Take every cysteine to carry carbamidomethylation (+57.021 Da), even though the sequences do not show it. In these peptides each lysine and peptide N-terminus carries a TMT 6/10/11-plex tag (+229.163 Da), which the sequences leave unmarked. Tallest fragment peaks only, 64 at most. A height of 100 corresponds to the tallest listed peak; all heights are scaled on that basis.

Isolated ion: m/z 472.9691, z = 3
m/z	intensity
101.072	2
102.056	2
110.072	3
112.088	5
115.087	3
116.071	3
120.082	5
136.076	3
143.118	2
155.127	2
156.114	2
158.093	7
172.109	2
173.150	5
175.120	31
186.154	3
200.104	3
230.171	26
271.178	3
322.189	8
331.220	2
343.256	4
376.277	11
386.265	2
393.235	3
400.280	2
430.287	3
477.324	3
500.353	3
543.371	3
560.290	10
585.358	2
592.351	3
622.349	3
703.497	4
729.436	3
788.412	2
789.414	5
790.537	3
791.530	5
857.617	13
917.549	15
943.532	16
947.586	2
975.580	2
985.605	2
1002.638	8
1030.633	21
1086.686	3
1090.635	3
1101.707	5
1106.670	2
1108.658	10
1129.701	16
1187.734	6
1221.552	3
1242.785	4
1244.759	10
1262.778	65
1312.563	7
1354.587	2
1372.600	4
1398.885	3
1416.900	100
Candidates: {"TNDKLVLR": "99%"}
Modifications: only the fixed ones; Molecular formula: C57[13C]8H115N15[15N]2O17; Matched intensity: 52%; Bonds covered: 6 of 7; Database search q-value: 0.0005; From protein: Large ribosomal subunit protein uL10 (rplJ, Q0K604); Position in protein: 101-108; Protein's organism: Cupriavidus necator; Residues the ladder does not order: N2-D3
Fragment matches: 112.09: R-NH3 immonium; 158.09: y1-NH3; 175.12: y1; 230.17: tag ion; 271.18: y2-NH3; 331.22: b1; 500.35: y4; 560.29: b3; 857.62: y5; 917.55: b4; 1002.64: a5; 1030.63: b5; 1086.69: y7; 1101.71: a6; 1129.70: b6; 1242.79: b7; 1416.90: p

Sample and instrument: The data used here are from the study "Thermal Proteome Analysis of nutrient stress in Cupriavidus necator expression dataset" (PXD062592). The sample was obtained from Cupriavidus necator H16. Experimental condition: strain: H16; material: cells. Digested with trypsin. Mass spectrometer used: Q Exactive. Multiply charged fragments may be listed at their singly charged m/z, since the data were charge-deconvoluted.